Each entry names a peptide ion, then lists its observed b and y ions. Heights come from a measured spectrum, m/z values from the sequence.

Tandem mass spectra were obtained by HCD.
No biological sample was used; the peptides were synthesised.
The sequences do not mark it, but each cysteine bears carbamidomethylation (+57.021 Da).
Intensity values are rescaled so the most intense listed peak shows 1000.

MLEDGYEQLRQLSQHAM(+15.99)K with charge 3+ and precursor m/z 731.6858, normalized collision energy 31
(147.113 28) = y1
(245.132 646) = b2
(294.148 123) = y2
(365.185 141) = y3
(374.174 92) = b3
(489.201 24) = b4
(502.244 117) = y4
(557.793 44) = y9²⁺
(614.335 59) = y10²⁺
(630.303 15) = y5
(678.364 81) = y11²⁺
(717.335 95) = y6
(742.886 144) = y12²⁺
(824.417 82) = y13²⁺
(830.419 25) = y7
(846.406 57) = b14²⁺
(852.928 459) = y14²⁺
(910.441 647) = y15²⁺
(958.477 73) = y8
(974.963 1000) = y16²⁺
(1031.505 336) = y17²⁺

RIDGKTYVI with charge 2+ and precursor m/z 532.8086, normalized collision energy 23
(132.102 149) = y1
(231.170 97) = y2
(270.192 64) = b2
(385.219 144) = b3
(417.727 144) = b7²⁺
(467.261 1000) = b8²⁺
(570.336 135) = b5
(680.398 167) = y6
(834.447 162) = b7

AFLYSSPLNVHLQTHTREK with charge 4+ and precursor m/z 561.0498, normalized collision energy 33
(147.113 82) = y1
(219.113 754) = b2
(332.197 212) = b3
(386.209 24) = y6²⁺
(450.238 21) = y7²⁺
(454.913 19) = y11³⁺
(492.607 28) = y12³⁺
(506.780 63) = y8²⁺
(524.958 724) = y13³⁺
(533.304 99) = y4
(553.969 195) = y14³⁺
(575.310 204) = y9²⁺
(624.844 80) = y10²⁺
(637.334 25) = y16³⁺
(670.363 120) = y5
(681.865 377) = y11²⁺
(738.408 236) = y12²⁺
(771.411 120) = y6
(786.934 1000) = y13²⁺
(830.450 435) = y14²⁺
(873.966 802) = y15²⁺
(879.461 62) = b8
(899.469 166) = y7
(955.498 136) = y16²⁺
(1012.553 130) = y8
(1149.612 164) = y9
(1248.681 22) = y10

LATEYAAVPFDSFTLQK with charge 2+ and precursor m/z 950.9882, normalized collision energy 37
(147.113 107) = y1
(185.128 778) = b2
(275.171 501) = y2
(286.176 415) = b3
(388.255 396) = y3
(415.219 150) = b4
(489.303 782) = y4
(578.282 72) = b5
(591.314 26) = y10²⁺
(636.372 209) = y5
(649.319 166) = b6
(720.356 62) = b7
(723.404 412) = y6
(808.404 245) = y14²⁺
(838.430 163) = y7
(985.499 69) = y8
(1082.552 1000) = y9
(1181.620 156) = y10
(1252.657 79) = y11
(1323.694 69) = y12
(1486.758 28) = y13
(1615.800 11) = y14

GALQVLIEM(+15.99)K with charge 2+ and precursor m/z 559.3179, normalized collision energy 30
(129.066 62) = b2
(147.113 80) = y1
(242.150 945) = b3
(294.148 329) = y2
(325.183 40) = y5²⁺
(370.208 220) = b4
(423.191 380) = y3
(438.747 78) = y7²⁺
(469.277 186) = b5
(495.289 98) = y8²⁺
(536.275 545) = y4
(582.361 115) = b6
(649.359 957) = y5
(695.445 38) = b7
(748.427 1000) = y6
(824.488 7) = b8
(876.486 368) = y7
(971.523 5) = b9
(989.570 55) = y8

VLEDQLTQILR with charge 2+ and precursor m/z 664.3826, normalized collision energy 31
(175.119 204) = y1
(213.160 545) = b2
(288.203 190) = y2
(342.202 67) = b3
(401.287 154) = y3
(436.272 11) = y7²⁺
(457.229 52) = b4
(493.785 8) = y8²⁺
(529.346 212) = y4
(558.306 12) = y9²⁺
(585.288 52) = b5
(614.848 36) = y10²⁺
(630.393 762) = y5
(698.372 25) = b6
(743.477 494) = y6
(799.420 11) = b7
(871.536 333) = y7
(927.478 11) = b8
(986.563 661) = y8
(1040.562 8) = b9
(1115.605 1000) = y9
(1228.690 68) = y10

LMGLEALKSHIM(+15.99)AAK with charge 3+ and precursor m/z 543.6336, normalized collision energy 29
(147.113 62) = y1
(245.132 106) = b2
(289.187 40) = y3
(302.153 73) = b3
(436.222 44) = y4
(451.250 23) = y8²⁺
(507.792 36) = y9²⁺
(543.310 200) = y10²⁺
(549.307 50) = y5
(607.832 152) = y11²⁺
(615.317 19) = b6
(664.374 65) = y12²⁺
(686.365 38) = y6
(692.884 1000) = y13²⁺
(758.405 395) = y14²⁺
(773.397 127) = y7
(901.492 96) = y8
(1014.576 37) = y9
(1085.614 28) = y10

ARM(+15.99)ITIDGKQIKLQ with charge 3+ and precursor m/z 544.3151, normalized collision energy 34
(147.076 1000) = y1
(188.094 19) = b3²⁺
(228.146 72) = b2
(260.160 423) = y2
(295.160 259) = b5²⁺
(315.203 26) = y5²⁺
(351.702 8) = b6²⁺
(375.181 80) = b3
(379.250 116) = y6²⁺
(388.255 431) = y3
(407.761 484) = y7²⁺
(409.215 8) = b7²⁺
(465.274 77) = y8²⁺
(488.265 204) = b4
(501.340 372) = y4
(501.774 17) = b9²⁺
(521.816 32) = y9²⁺
(565.803 219) = b10²⁺
(589.313 397) = b5
(622.345 122) = b11²⁺
(628.882 8) = y11²⁺
(629.398 364) = y5
(686.392 74) = b12²⁺
(702.397 207) = b6
(702.400 207) = y12²⁺
(742.935 77) = b13²⁺
(757.493 31) = y6
(814.515 78) = y7
(817.424 383) = b7
(874.445 141) = b8
(929.541 109) = y8
(1002.540 92) = b9
(1042.625 14) = y9
(1130.599 12) = b10
(1243.683 10) = b11

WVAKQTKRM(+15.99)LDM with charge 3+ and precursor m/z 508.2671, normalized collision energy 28
(150.058 96) = y1
(265.085 24) = y2
(286.155 100) = b2
(519.757 34) = y8²⁺
(583.805 65) = y9²⁺
(619.323 1000) = y10²⁺
(629.858 25) = b10²⁺
(668.857 519) = y11²⁺
(687.372 119) = b11²⁺
(910.448 14) = y7
(1038.507 17) = y8

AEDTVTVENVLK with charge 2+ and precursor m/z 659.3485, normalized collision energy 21
(147.113 70) = y1
(201.087 242) = b2
(260.197 59) = y2
(316.114 137) = b3
(359.265 16) = y3
(417.162 204) = b4
(451.271 7) = y8²⁺
(473.308 84) = y4
(501.795 5) = y9²⁺
(516.230 319) = b5
(559.309 45) = y10²⁺
(602.351 215) = y5
(617.278 69) = b6
(623.830 23) = y11²⁺
(701.419 193) = y6
(716.346 36) = b7
(802.467 1000) = y7
(845.389 18) = b8
(901.535 201) = y8
(959.432 6) = b9
(1002.583 103) = y9
(1058.500 27) = b10
(1117.610 249) = y10
(1171.584 25) = b11

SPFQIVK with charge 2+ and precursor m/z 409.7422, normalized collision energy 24
(147.113 171) = y1
(185.092 160) = b2
(246.181 59) = y2
(317.700 75) = y5²⁺
(332.160 22) = b3
(359.265 60) = y3
(366.226 1000) = y6²⁺
(460.219 45) = b4
(487.324 98) = y4
(573.303 60) = b5
(634.392 470) = y5
(672.372 32) = b6
(731.445 92) = y6

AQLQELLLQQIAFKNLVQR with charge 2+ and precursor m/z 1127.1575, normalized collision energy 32
(175.119 186) = y1
(200.103 455) = b2
(303.178 155) = y2
(313.187 263) = b3
(402.246 147) = y3
(441.246 154) = b4
(515.330 99) = y4
(570.288 259) = b5
(629.373 351) = y5
(672.891 69) = y11²⁺
(683.372 389) = b6
(729.433 61) = y12²⁺
(757.468 270) = y6
(785.975 80) = y13²⁺
(796.456 387) = b7
(842.517 101) = y14²⁺
(904.536 440) = y7
(907.038 71) = y15²⁺
(909.540 178) = b8
(971.068 137) = y16²⁺
(975.573 723) = y8
(1027.610 207) = y17²⁺
(1037.599 82) = b9
(1088.657 506) = y9
(1165.658 110) = b10
(1216.716 669) = y10
(1344.775 1000) = y11
(1457.859 988) = y12
(1570.943 594) = y13
(1684.027 283) = y14
(1738.985 44) = b15
(1813.069 133) = y15